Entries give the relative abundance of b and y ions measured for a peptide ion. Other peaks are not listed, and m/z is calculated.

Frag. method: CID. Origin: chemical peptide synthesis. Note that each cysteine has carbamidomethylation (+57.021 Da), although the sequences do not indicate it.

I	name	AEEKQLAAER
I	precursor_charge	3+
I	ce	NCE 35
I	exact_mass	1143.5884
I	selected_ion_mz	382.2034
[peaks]
1) [175.119, 5] = y1
2) [188.103, 5] = y3^2
3) [201.087, 34] = b2
4) [223.622, 11] = y4^2
5) [229.616, 1] = b4^2
6) [280.164, 6] = y5^2
7) [293.645, 4] = b5^2
8) [304.162, 14] = y2
9) [330.130, 6] = b3
10) [344.193, 2] = y6^2
11) [350.187, 22] = b6^2
12) [375.199, 98] = y3
13) [408.240, 7] = y7^2
14) [421.224, 5] = b8^2
15) [446.236, 53] = y4
16) [458.225, 7] = b4
17) [472.762, 100] = y8^2
18) [485.746, 1] = b9^2
19) [537.283, 9] = y9^2
20) [559.320, 7] = y5
21) [586.283, 15] = b5
22) [687.378, 1] = y6
23) [699.367, 13] = b6
24) [770.404, 3] = b7
25) [841.441, 1] = b8
END

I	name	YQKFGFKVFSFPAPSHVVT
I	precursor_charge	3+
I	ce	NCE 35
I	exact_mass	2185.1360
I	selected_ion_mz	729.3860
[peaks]
1) [219.134, 1] = y2
2) [228.134, 1] = y4^2
3) [284.150, 1] = b4^2
4) [292.129, 6] = b2
5) [318.202, 1] = y3
6) [320.177, 1] = y6^2
7) [386.195, 1] = b6^2
8) [404.222, 5] = y8^2
9) [420.224, 2] = b3
10) [450.242, 1] = b7^2
11) [455.261, 1] = y4
12) [477.756, 1] = y9^2
13) [499.777, 3] = b8^2
14) [521.272, 1] = y10^2
15) [567.293, 4] = b4
16) [573.311, 7] = b9^2
17) [616.827, 4] = b10^2
18) [639.346, 9] = y6
19) [644.340, 4] = y12^2
20) [690.361, 100] = b11^2
21) [708.388, 8] = y13^2
22) [710.383, 17] = y7
23) [771.382, 2] = b6
24) [774.406, 8] = b13^2
25) [781.922, 1] = y14^2
26) [807.436, 29] = y8
27) [810.433, 5] = y15^2
28) [822.932, 2] = b14^2
29) [866.448, 5] = b15^2
30) [883.967, 14] = y16^2
31) [899.477, 2] = b7
32) [934.978, 17] = b16^2
33) [948.014, 17] = y17^2
34) [954.504, 5] = y9
35) [984.512, 23] = b17^2
36) [998.546, 3] = b8
37) [1012.044, 1] = y18^2
38) [1034.046, 6] = b18^2
39) [1041.536, 3] = y10
40) [1145.614, 1] = b9
41) [1188.605, 2] = y11
42) [1232.646, 1] = b10
43) [1287.673, 1] = y12
44) [1379.715, 4] = b11
END

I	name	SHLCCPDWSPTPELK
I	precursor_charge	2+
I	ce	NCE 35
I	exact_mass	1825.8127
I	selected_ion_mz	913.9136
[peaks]
1) [260.197, 2] = y2
2) [338.182, 22] = b3
3) [386.216, 1] = y7^2
4) [389.239, 5] = y3
5) [479.256, 12] = y8^2
6) [486.292, 29] = y4
7) [498.213, 20] = b4
8) [528.705, 8] = b8^2
9) [572.221, 5] = b9^2
10) [585.295, 13] = y10^2
11) [587.340, 15] = y5
12) [658.244, 24] = b5
13) [665.311, 7] = y11^2
14) [671.271, 16] = b11^2
15) [684.393, 32] = y6
16) [719.798, 10] = b12^2
17) [745.326, 10] = y12^2
18) [755.296, 12] = b6
19) [771.425, 44] = y7
20) [784.319, 30] = b13^2
21) [801.868, 27] = y13^2
22) [870.323, 100] = b7
23) [870.398, 100] = y14^2
24) [957.504, 48] = y8
25) [1056.403, 42] = b8
26) [1072.531, 14] = y9
27) [1143.435, 33] = b9
28) [1169.584, 48] = y10
29) [1240.487, 6] = b10
30) [1329.614, 33] = y11
31) [1341.535, 24] = b11
32) [1438.588, 2] = b12
33) [1489.645, 36] = y12
34) [1567.630, 7] = b13
35) [1602.729, 27] = y13
36) [1680.714, 8] = b14
END

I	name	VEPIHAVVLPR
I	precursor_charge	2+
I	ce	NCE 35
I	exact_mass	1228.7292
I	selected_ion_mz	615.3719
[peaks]
1) [175.119, 1] = y1
2) [229.118, 2] = b2
3) [272.172, 3] = y2
4) [292.200, 1] = y5^2
5) [324.179, 1] = b6^2
6) [326.171, 1] = b3
7) [385.256, 5] = y3
8) [396.248, 23] = y7^2
9) [423.248, 1] = b8^2
10) [439.255, 1] = b4
11) [452.790, 2] = y8^2
12) [484.324, 8] = y4
13) [501.316, 100] = y9^2
14) [528.316, 1] = b10^2
15) [565.838, 2] = y10^2
16) [576.314, 4] = b5
17) [583.393, 12] = y5
18) [647.351, 3] = b6
19) [654.430, 17] = y6
20) [746.420, 3] = b7
21) [791.489, 15] = y7
22) [845.488, 3] = b8
23) [904.573, 1] = y8
24) [958.572, 2] = b9
25) [1001.625, 10] = y9
26) [1055.625, 1] = b10
27) [1130.668, 1] = y10
END

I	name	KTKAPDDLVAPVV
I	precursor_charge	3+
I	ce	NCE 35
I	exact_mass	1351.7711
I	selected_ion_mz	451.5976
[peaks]
1) [215.145, 1] = b4^2
2) [217.155, 1] = y2
3) [230.150, 1] = b2
4) [314.207, 6] = y3
5) [321.184, 1] = b6^2
6) [358.245, 1] = b3
7) [385.245, 3] = y4
8) [429.282, 2] = b4
9) [484.313, 5] = y5
10) [484.774, 5] = b9^2
11) [520.293, 30] = b10^2
12) [526.335, 1] = b5
13) [562.322, 2] = y11^2
14) [568.819, 11] = b11^2
15) [597.397, 1] = y6
16) [612.845, 1] = y12^2
17) [618.353, 100] = b12^2
18) [641.362, 1] = b6
19) [712.424, 1] = y7
20) [756.389, 1] = b7
21) [827.451, 1] = y8
22) [869.473, 1] = b8
23) [924.504, 1] = y9
24) [968.541, 1] = b9
25) [995.541, 1] = y10
26) [1039.578, 1] = b10
27) [1136.631, 1] = b11
END

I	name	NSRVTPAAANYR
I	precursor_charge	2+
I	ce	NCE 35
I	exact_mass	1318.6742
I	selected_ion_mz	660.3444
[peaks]
1) [202.082, 5] = b2
2) [328.180, 2] = b6^2
3) [333.172, 2] = y6^2
4) [338.182, 6] = y2
5) [358.183, 23] = b3
6) [381.698, 1] = y7^2
7) [399.217, 5] = b8^2
8) [432.222, 1] = y8^2
9) [434.735, 5] = b9^2
10) [452.225, 5] = y3
11) [457.252, 6] = b4
12) [491.757, 7] = b10^2
13) [523.262, 14] = y4
14) [558.299, 21] = b5
15) [559.807, 32] = y10^2
16) [573.289, 11] = b11^2
17) [594.299, 16] = y5
18) [603.323, 58] = y11^2
19) [665.337, 5] = y6
20) [726.389, 15] = b7
21) [762.389, 100] = y7
22) [797.426, 24] = b8
23) [863.437, 62] = y8
24) [868.464, 21] = b9
25) [962.505, 58] = y9
26) [982.506, 32] = b10
27) [1118.607, 7] = y10
28) [1145.570, 22] = b11
29) [1205.639, 1] = y11
END

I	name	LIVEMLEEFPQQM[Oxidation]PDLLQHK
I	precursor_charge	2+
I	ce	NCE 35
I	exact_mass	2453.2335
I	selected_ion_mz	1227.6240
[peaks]
1) [412.230, 5] = y3
2) [455.286, 2] = b4
3) [525.314, 9] = y4
4) [586.327, 15] = b5
5) [627.319, 1] = y10^2
6) [638.398, 23] = y5
7) [699.411, 12] = b6
8) [749.380, 2] = y12^2
9) [753.425, 4] = y6
10) [813.901, 4] = y13^2
11) [828.454, 12] = b7
12) [850.478, 51] = y7
13) [878.422, 7] = y14^2
14) [957.496, 26] = b8
15) [997.514, 16] = y8
16) [1000.484, 7] = y16^2
17) [1104.565, 35] = b9
18) [1114.540, 5] = y18^2
19) [1125.572, 7] = y9
20) [1154.571, 7] = b19^2
21) [1171.082, 3] = y19^2
22) [1201.617, 11] = b10
23) [1253.631, 3] = y10
24) [1329.676, 3] = b11
25) [1350.683, 100] = y11
26) [1457.734, 6] = b12
27) [1497.752, 33] = y12
28) [1604.770, 11] = b13
29) [1626.794, 13] = y13
30) [1701.823, 1] = b14
31) [1755.837, 6] = y14
32) [1816.850, 1] = b15
33) [1868.921, 2] = y15
34) [1929.934, 2] = b16
END

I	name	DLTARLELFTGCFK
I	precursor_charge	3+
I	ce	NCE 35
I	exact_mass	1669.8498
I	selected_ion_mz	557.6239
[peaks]
1) [227.610, 1] = y3^2
2) [229.118, 12] = b2
3) [256.120, 1] = y4^2
4) [279.156, 1] = b5^2
5) [294.181, 1] = y2
6) [306.644, 4] = y5^2
7) [330.166, 4] = b3
8) [335.698, 1] = b6^2
9) [380.178, 14] = y6^2
10) [400.219, 7] = b7^2
11) [401.203, 2] = b4
12) [454.212, 1] = y3
13) [456.761, 13] = b8^2
14) [501.242, 1] = y8^2
15) [511.233, 26] = y4
16) [530.295, 19] = b9^2
17) [557.304, 1] = b5
18) [557.784, 1] = y9^2
19) [580.819, 28] = b10^2
20) [609.330, 1] = b11^2
21) [612.281, 31] = y5
22) [635.834, 3] = y10^2
23) [670.388, 1] = b6
24) [671.353, 16] = y11^2
25) [689.345, 1] = b12^2
26) [721.877, 100] = y12^2
27) [759.349, 18] = y6
28) [762.879, 2] = b13^2
29) [778.419, 1] = y13^2
30) [799.431, 8] = b7
31) [872.433, 5] = y7
32) [912.515, 8] = b8
33) [1001.476, 1] = y8
34) [1059.583, 2] = b9
35) [1114.560, 1] = y9
36) [1160.631, 1] = b10
END

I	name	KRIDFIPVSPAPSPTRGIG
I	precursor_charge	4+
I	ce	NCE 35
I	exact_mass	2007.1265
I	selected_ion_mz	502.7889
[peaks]
1) [143.105, 1] = b2^2
2) [189.123, 1] = y2
3) [220.799, 1] = b5^3
4) [246.145, 1] = y3
5) [252.150, 1] = y5^2
6) [257.161, 1] = b4^2
7) [285.203, 1] = b2
8) [300.677, 5] = y6^2
9) [323.868, 1] = b8^3
10) [330.695, 1] = b5^2
11) [344.193, 1] = y7^2
12) [352.878, 1] = b9^3
13) [385.229, 3] = b10^3
14) [387.237, 24] = b6^2
15) [392.719, 42] = y8^2
16) [398.287, 1] = b3
17) [402.246, 1] = y4
18) [408.908, 12] = b11^3
19) [428.238, 1] = y9^2
20) [435.763, 1] = b7^2
21) [441.259, 3] = b12^3
22) [476.764, 2] = y10^2
23) [485.298, 3] = b8^2
24) [503.294, 1] = y5
25) [513.314, 1] = b4
26) [520.280, 6] = y11^2
27) [528.814, 10] = b9^2
28) [536.303, 1] = b15^3
29) [577.340, 2] = b10^2
30) [588.337, 1] = b16^3
31) [600.346, 11] = y6
32) [607.344, 1] = b17^3
33) [612.859, 100] = b11^2
34) [618.341, 2] = y13^2
35) [627.351, 1] = y18^3
36) [645.039, 3] = b18^3
37) [660.383, 1] = b5
38) [661.385, 1] = b12^2
39) [674.883, 1] = y14^2
40) [687.378, 2] = y7
41) [704.901, 4] = b13^2
42) [748.417, 1] = y15^2
43) [753.427, 1] = b14^2
44) [773.467, 9] = b6
45) [784.431, 6] = y8
46) [855.468, 1] = y9
47) [862.473, 1] = y17^2
48) [870.520, 1] = b7
49) [910.513, 1] = b17^2
50) [940.523, 1] = y18^2
51) [952.521, 1] = y10
52) [967.055, 1] = b18^2
53) [969.588, 1] = b8
54) [1039.553, 1] = y11
55) [1056.620, 1] = b9
56) [1138.621, 1] = y12
57) [1153.673, 1] = b10
END

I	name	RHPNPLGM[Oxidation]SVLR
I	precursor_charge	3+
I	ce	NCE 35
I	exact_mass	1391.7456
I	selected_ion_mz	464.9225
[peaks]
1) [175.119, 3] = y1
2) [194.139, 1] = y3^2
3) [196.114, 1] = b3^2
4) [237.655, 1] = y4^2
5) [253.135, 35] = b4^2
6) [288.203, 8] = y2
7) [294.167, 37] = b2
8) [301.662, 69] = b5^2
9) [311.173, 2] = y5^2
10) [339.684, 5] = y6^2
11) [358.204, 45] = b6^2
12) [386.714, 13] = b7^2
13) [387.271, 13] = y3
14) [391.220, 2] = b3
15) [396.226, 1] = y7^2
16) [444.752, 91] = y8^2
17) [460.232, 1] = b8^2
18) [474.303, 13] = y4
19) [501.774, 2] = y9^2
20) [503.748, 5] = b9^2
21) [505.263, 60] = b4
22) [550.300, 55] = y10^2
23) [553.282, 5] = b10^2
24) [602.316, 1] = b5
25) [609.824, 4] = b11^2
26) [618.830, 3] = y11^2
27) [621.339, 12] = y5
28) [678.360, 100] = y6
29) [715.400, 5] = b6
30) [772.421, 3] = b7
31) [791.444, 4] = y7
32) [888.497, 18] = y8
33) [919.457, 1] = b8
34) [1002.540, 1] = y9
35) [1099.593, 1] = y10
36) [1218.641, 1] = b11
END

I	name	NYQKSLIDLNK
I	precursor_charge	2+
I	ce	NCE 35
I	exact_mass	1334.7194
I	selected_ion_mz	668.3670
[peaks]
1) [261.156, 17] = y2
2) [278.114, 9] = b2
3) [301.679, 1] = y5^2
4) [311.153, 1] = b5^2
5) [358.221, 1] = y6^2
6) [374.240, 39] = y3
7) [406.172, 24] = b3
8) [424.237, 1] = b7^2
9) [481.751, 2] = b8^2
10) [489.267, 36] = y4
11) [529.814, 15] = y9^2
12) [534.267, 4] = b4
13) [538.293, 3] = b9^2
14) [595.314, 1] = b10^2
15) [602.351, 23] = y5
16) [611.346, 29] = y10^2
17) [621.299, 8] = b5
18) [715.435, 19] = y6
19) [734.383, 10] = b6
20) [802.467, 100] = y7
21) [847.467, 21] = b7
22) [930.562, 54] = y8
23) [962.494, 44] = b8
24) [1058.620, 24] = y9
25) [1075.578, 12] = b9
26) [1189.621, 10] = b10
27) [1221.684, 1] = y10
END

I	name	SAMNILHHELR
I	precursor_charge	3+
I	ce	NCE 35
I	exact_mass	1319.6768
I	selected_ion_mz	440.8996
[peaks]
1) [159.076, 5] = b2
2) [175.119, 1] = y1
3) [209.126, 1] = y3^2
4) [277.656, 1] = y4^2
5) [288.203, 3] = y2
6) [290.117, 1] = b3
7) [346.185, 4] = y5^2
8) [384.197, 1] = b7^2
9) [402.727, 9] = y6^2
10) [404.160, 1] = b4
11) [417.246, 1] = y3
12) [452.727, 1] = b8^2
13) [459.269, 6] = y7^2
14) [516.291, 31] = y8^2
15) [554.305, 2] = y4
16) [573.790, 3] = b10^2
17) [581.811, 100] = y9^2
18) [617.330, 5] = y10^2
19) [630.328, 1] = b6
20) [691.363, 1] = y5
21) [767.387, 1] = b7
22) [804.448, 1] = y6
23) [904.446, 1] = b8
24) [917.532, 1] = y7
25) [1031.574, 1] = y8
END

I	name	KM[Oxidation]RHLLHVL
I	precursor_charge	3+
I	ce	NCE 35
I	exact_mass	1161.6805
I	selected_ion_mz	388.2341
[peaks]
1) [132.102, 7] = y1
2) [216.623, 1] = b3^2
3) [231.170, 11] = y2
4) [241.160, 1] = y4^2
5) [276.138, 1] = b2
6) [285.152, 2] = b4^2
7) [297.702, 1] = y5^2
8) [341.694, 1] = b5^2
9) [366.232, 3] = y6^2
10) [368.229, 2] = y3
11) [398.237, 1] = b6^2
12) [432.239, 1] = b3
13) [444.282, 5] = y7^2
14) [466.766, 100] = b7^2
15) [481.313, 1] = y4
16) [516.300, 58] = b8^2
17) [517.800, 10] = y8^2
18) [569.298, 1] = b4
19) [594.397, 1] = y5
20) [682.382, 1] = b5
21) [731.456, 1] = y6
22) [795.466, 1] = b6
23) [887.557, 1] = y7
24) [932.525, 1] = b7
END